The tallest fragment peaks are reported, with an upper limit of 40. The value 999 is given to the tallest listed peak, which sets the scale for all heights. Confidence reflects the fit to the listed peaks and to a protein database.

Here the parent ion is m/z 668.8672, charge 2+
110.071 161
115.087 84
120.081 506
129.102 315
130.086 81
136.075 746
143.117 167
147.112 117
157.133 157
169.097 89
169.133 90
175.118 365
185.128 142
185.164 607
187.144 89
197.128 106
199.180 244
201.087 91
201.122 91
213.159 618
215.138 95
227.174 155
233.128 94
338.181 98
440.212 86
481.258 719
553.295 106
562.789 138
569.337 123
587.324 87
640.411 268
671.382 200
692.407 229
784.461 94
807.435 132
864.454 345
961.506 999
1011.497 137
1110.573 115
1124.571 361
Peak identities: {"136.075": "Imm-Y", "175.118": "y1", "185.164": "a2", "199.180": "internal LI-CO", "213.159": "b2", "227.174": "internal LI", "338.181": "y2", "481.258": "y8 2+", "562.789": "y9 2+", "692.407": "y5", "807.435": "y6", "864.454": "y7", "961.506": "y8", "1124.571": "y9"}
Peptide: IVYPGDQLIYR, 99%
Calculated monoisotopic mass: 1335.7187 Da
Intensity explained: 61%
Bond coverage: 7 of 10
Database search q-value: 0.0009
Neutral mass: 1335.720 Da
Order not fixed by the main ion series: I1-V2, Q7-I9

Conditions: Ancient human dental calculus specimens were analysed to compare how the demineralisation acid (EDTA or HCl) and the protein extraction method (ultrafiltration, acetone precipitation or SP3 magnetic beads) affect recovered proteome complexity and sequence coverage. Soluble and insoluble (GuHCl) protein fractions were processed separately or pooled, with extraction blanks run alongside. Conditions of this sample: organism: Homo sapiens; material: ancient dental calculus; protein fraction: insoluble (GuHCl). Proteolytic enzyme: trypsin.